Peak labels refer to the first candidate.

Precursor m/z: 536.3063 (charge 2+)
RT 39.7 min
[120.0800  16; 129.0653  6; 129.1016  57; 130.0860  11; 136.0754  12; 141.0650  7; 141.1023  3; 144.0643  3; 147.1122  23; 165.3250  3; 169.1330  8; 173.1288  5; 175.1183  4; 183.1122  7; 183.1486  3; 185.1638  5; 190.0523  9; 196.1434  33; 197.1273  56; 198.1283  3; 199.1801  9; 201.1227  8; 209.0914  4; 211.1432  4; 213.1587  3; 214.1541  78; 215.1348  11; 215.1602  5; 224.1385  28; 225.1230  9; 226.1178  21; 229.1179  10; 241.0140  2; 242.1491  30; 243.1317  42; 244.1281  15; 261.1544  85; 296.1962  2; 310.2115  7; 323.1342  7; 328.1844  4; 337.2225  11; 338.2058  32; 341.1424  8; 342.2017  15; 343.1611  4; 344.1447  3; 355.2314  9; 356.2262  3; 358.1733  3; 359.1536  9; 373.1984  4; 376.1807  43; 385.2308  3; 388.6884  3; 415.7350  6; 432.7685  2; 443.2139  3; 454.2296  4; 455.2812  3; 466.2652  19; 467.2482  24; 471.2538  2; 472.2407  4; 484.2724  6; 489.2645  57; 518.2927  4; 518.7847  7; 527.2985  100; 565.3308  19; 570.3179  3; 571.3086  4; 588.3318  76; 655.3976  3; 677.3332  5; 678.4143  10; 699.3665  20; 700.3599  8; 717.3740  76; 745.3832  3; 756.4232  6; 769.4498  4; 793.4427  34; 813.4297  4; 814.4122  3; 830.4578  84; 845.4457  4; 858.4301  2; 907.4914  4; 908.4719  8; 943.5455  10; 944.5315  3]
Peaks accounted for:
m/z 147.1122: y1
m/z 261.1544: y2
m/z 376.1807: y3
m/z 489.2645: y4
m/z 588.3318: y5
m/z 717.3740: y6
m/z 830.4578: y7
m/z 415.7350: y7 2+
m/z 943.5455: y8
m/z 242.1491: b2
m/z 355.2314: b3
m/z 484.2724: b4
m/z 129.1016: y1-H2O
m/z 130.0860: y1-NH3
m/z 244.1281: y2-NH3
m/z 358.1733: y3-H2O
m/z 359.1536: y3-NH3
m/z 471.2538: y4-H2O
m/z 472.2407: y4-NH3
m/z 570.3179: y5-H2O
m/z 571.3086: y5-NH3
m/z 699.3665: y6-H2O
m/z 813.4297: y7-NH3
m/z 224.1385: b2-H2O
m/z 225.1230: b2-NH3
m/z 337.2225: b3-H2O
m/z 338.2058: b3-NH3
m/z 466.2652: b4-H2O
m/z 467.2482: b4-NH3
m/z 565.3308: b5-H2O
m/z 678.4143: b6-H2O
m/z 793.4427: b7-H2O
m/z 907.4914: b8-H2O
m/z 908.4719: b8-NH3
m/z 214.1541: a2
m/z 527.2985: p-H2O 2+
m/z 185.1638: internal VL-CO
m/z 201.1227: internal EV-CO
m/z 213.1587: internal VL
m/z 229.1179: internal EV
m/z 243.1317: internal LE
m/z 328.1844: internal VLD
m/z 342.2017: internal LEV
m/z 343.1611: internal LDN
m/z 455.2812: internal LLEV
m/z 215.1602: a2 iso1
Best hit: QLLEVLDNK 99%
Calculated mass: 1070.5972 Da
Precursor mass error: +0.8 ppm
Explained intensity: 77%
Bond coverage: 8 of 8
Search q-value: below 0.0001
Precursor neutral mass: 1070.598 Da
Residues whose order the peaks leave open: none

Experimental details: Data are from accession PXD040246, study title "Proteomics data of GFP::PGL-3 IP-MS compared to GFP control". The material is from Caenorhabditis elegans. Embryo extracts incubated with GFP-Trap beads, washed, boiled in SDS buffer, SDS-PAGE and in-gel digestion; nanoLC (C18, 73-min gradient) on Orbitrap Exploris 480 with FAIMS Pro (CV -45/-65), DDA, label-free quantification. Protease used: trypsin. Instrument: Orbitrap Exploris 480, HCD.